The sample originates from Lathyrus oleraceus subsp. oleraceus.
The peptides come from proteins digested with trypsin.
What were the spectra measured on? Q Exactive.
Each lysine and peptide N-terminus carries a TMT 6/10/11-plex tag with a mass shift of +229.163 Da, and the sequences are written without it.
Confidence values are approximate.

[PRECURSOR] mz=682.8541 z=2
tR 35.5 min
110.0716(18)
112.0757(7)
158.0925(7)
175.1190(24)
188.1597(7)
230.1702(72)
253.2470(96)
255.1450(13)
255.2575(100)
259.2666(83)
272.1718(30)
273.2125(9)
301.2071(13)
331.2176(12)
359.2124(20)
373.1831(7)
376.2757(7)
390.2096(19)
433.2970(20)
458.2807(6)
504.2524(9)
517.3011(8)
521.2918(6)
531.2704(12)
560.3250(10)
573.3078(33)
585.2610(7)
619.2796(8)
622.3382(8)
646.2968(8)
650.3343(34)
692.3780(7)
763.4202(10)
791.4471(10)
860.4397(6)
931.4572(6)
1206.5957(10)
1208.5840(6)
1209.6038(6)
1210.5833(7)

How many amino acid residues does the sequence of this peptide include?
It has 10 residues.

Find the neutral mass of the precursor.
From (m/z − 1.00728) × 2 we get 1363.694 Da.

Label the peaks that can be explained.
175.1190 [y1 +R]; 390.2096 [y3 +NT]; 301.2071 [b1 +A]; 521.2918 [b3 +YG]; 650.3343 [b4 +E]; 763.4202 [b5 +L]; 158.0925 [y1-17]; 373.1831 [y3-17]; 585.2610 [y5-17]; 273.2125 [a1]; 622.3382 [a4]; 230.1702 [intact tag]

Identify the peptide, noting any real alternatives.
{"AYGELPDNTR": "99%"}

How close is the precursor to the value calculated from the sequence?
The theoretical value, m/z 682.8540, yields a relative error of +0.1 ppm.